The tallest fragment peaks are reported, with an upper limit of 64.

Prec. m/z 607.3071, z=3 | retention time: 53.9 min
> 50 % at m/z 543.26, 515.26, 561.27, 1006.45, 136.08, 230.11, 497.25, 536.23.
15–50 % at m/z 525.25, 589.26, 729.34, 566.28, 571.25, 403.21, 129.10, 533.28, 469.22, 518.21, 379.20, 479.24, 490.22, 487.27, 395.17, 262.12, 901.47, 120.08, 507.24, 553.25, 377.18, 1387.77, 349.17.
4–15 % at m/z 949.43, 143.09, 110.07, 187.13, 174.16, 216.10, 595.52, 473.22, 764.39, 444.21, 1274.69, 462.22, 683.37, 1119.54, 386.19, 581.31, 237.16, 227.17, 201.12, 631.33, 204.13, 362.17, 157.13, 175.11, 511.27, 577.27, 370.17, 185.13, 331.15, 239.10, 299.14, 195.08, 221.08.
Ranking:
1. NTATVTLLGGYYYPMR [90%]
Formula: C83H126N20O24S
Intensity explained: 20%
Peptide ends: one end was not made by the enzyme
Residues the ladder does not order: N1-T2, A3-L7, G10-Y11, P14-R16
Peaks accounted for:
* 136.08 = immonium Y
* 216.10 = b2+
* 370.17 = b4-H2O+
* 386.19 = y3-NH3+
* 403.21 = y3+
* 566.28 = y4+
* 683.37 = b7-H2O+
* 729.34 = y5+
* 949.43 = y7+
* 1006.45 = y8+
* 1119.54 = y9+

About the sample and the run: Digestion protease: trypsin.